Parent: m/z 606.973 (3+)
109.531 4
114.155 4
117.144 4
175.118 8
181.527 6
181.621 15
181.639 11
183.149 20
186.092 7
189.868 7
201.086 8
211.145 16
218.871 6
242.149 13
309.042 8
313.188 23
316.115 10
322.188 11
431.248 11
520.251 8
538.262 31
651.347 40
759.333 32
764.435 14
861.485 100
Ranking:
1. IQAMAEDAQPLLSEFR	near certain
PTMs: none | Molecular formula: C79H127N21O26S | Calculated monoisotopic mass: 1817.8982 Da | Cleavages seen: 9 of 15 | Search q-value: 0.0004 | From protein: Protein TRIGALACTOSYLDIACYLGLYCEROL 2, chloroplastic (TGD2, Q9LTR2) | Position in protein: 283-298 | Protein's organism: Arabidopsis thaliana | Measured neutral mass: 1817.897 Da | Order taken from the database: I1-Q2, M4-D7, A8-Q9, S13-E14
Fragment assignments:
  861.49 y7
  651.35 y5
  759.33 b7
  538.26 y4
  313.19 b3
  183.15 int(PL-CO)
  211.15 int(PL)
  764.44 y6
  242.15 b2
  431.25 y7++
  322.19 y2
  316.12 int(AED)
  520.25 y4-H2O
  175.12 y1
  201.09 int(AE)

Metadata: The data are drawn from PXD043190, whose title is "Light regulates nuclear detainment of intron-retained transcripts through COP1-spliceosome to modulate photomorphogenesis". The origin of the sample is Arabidopsis thaliana. The sample: genotype: DCS3 overexpression (HA tag); treatment: immunoprecipitation bait DCS3 (HA tag). enzyme=trypsin. Fragment spectra were generated by HCD and measured on Orbitrap Fusion.